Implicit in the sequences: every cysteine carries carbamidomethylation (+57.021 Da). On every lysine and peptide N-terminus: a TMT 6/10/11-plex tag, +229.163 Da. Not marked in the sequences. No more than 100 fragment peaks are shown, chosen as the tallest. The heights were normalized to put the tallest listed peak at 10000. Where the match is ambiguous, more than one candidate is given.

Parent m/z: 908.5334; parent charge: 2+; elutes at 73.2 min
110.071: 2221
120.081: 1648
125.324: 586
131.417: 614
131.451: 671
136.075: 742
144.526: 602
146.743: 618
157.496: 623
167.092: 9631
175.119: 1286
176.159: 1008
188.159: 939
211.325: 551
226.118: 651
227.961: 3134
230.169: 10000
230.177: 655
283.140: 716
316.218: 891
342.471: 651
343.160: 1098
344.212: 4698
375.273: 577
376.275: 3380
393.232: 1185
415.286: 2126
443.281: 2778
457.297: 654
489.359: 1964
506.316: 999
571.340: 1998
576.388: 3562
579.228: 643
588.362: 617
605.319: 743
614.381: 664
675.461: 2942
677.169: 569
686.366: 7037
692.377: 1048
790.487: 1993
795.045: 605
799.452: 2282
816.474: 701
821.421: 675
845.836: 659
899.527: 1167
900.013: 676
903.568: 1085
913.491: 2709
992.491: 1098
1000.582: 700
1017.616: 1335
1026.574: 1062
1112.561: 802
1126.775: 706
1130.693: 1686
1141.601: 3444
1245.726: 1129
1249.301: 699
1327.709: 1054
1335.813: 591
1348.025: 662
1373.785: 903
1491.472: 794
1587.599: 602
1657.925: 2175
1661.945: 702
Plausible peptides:
1. NVQDLNLDVSLK - firm, 99%
Modifications: only the fixed ones
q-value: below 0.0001
Precursor neutral mass: 1815.052 Da
Order taken from the database: none
Ions assigned:
- 376.275: y1
- 489.359: y2
- 576.388: y3
- 675.461: y4
- 790.487: y5
- 903.568: y6
- 1017.616: y7
- 1130.693: y8
- 1245.726: y9
- 1373.785: y10
- 344.212: b1
- 443.281: b2
- 571.340: b3
- 686.366: b4
- 799.452: b5
- 913.491: b6
- 1026.574: b7
- 1141.601: b8
- 1327.709: b10
- 1000.582: y7-NH3
- 316.218: a1
- 415.286: a2
- 899.527: parent-H2O^2
- 900.013: parent-NH3^2
- 343.160: int VQD
- 230.169: intact tag

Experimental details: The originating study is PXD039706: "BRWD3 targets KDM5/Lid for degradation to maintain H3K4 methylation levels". Sample species: Drosophila melanogaster. Experimental condition: material: embryos; time: 18-24 h after egg laying; extract: anti-HA immunoprecipitation; mixed conditions: BRWD3-HA IP and Oregon-R control IP, 3 replicates each. Proteins were digested with trypsin. Data were collected with HCD fragmentation on Orbitrap Fusion.